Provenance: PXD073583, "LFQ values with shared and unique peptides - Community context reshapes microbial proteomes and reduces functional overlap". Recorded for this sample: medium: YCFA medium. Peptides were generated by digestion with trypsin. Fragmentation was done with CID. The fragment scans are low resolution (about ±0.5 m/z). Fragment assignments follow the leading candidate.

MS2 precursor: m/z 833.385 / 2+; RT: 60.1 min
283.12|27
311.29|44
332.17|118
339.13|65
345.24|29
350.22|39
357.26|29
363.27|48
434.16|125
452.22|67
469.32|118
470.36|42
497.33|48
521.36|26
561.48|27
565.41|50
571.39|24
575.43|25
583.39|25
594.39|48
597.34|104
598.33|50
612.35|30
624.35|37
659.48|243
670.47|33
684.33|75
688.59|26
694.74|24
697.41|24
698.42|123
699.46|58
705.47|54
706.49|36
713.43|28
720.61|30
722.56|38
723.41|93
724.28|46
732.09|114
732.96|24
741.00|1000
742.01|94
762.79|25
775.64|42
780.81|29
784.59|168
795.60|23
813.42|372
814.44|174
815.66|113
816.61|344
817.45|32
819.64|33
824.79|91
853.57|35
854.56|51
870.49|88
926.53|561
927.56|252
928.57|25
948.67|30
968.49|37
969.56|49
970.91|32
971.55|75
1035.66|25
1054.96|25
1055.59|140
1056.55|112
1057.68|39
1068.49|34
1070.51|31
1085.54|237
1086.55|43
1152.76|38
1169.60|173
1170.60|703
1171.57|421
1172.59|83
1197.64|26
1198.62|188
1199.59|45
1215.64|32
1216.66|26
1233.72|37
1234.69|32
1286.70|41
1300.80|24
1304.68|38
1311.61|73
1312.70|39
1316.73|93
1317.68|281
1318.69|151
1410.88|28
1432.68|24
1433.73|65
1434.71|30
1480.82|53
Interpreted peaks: 363.27 -> y3 | 434.16 -> y4 | 597.34 -> y5 | 698.42 -> y6 | 813.42 -> y7 | 926.53 -> y8 | 1055.59 -> y9 | 1169.60 -> y10 | 1316.73 -> y11 | 350.22 -> b3 | 497.33 -> b4 | 853.57 -> b7 | 968.49 -> b8 | 1432.68 -> b12 | 345.24 -> y3-H2O | 332.17 -> b3-H2O | 594.39 -> b5-NH3 | 723.41 -> b6-NH3 | 1215.64 -> b10-NH3 | 1286.70 -> b11-NH3 | 469.32 -> a4 | 583.39 -> a5 | 598.33 -> y5 M+1 | 699.46 -> y6 M+1 | 724.28 -> b6-NH3 M+1 | 814.44 -> y7 M+1 | 927.56 -> y8 M+1 | 1056.55 -> y9 M+1 | 1216.66 -> b10-NH3 M+1
Assignment: VSYFNELDTYAESK
Confidence: high, 99%
Monoisotopic mass: 1664.7570 Da
Share of listed intensity explained: 33%
Order not fixed by the main ion series: V1-Y3, S13-K14